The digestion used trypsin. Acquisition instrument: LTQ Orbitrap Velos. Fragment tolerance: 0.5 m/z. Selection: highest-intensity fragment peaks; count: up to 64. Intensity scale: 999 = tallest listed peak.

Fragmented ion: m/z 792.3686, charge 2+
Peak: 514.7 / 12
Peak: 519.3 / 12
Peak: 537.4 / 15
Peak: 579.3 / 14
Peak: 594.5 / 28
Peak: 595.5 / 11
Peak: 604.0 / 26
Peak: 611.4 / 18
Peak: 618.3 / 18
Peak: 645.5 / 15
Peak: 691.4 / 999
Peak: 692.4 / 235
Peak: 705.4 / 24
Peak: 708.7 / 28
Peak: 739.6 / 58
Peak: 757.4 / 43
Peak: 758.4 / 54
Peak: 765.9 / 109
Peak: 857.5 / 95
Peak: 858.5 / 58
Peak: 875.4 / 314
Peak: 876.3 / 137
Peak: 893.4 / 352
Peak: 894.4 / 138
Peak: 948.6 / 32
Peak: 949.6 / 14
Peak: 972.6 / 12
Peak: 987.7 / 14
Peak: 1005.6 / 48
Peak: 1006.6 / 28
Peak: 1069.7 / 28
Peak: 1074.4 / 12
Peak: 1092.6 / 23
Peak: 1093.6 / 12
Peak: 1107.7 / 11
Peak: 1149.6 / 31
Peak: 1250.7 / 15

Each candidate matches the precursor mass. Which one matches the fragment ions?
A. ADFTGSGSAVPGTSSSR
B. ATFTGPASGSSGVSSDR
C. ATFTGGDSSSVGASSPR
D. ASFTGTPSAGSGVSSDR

A, ADFTGSGSAVPGTSSSR. How many b and y ions does each candidate match? 10 for A, 0 for B, 0 for C and 0 for D.

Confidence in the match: confident
Ion assignments: 691.4 [y7]; 893.4 [b10]; 875.4 [b10-H2O]; 692.4 [y7 isotope]; 894.4 [b10 isotope]; 876.3 [b10-H2O isotope]; 1005.6 [y11]; 948.6 [y10]; 1149.6 [y13]; 1006.6 [y11 isotope]; 594.5 [y6]; 705.4 [b8-H2O]; 1092.6 [y12]; 618.3 [b7-H2O]; 579.3 [b6]; 949.6 [y10 isotope]; 1093.6 [y12 isotope]; 595.5 [y6 isotope]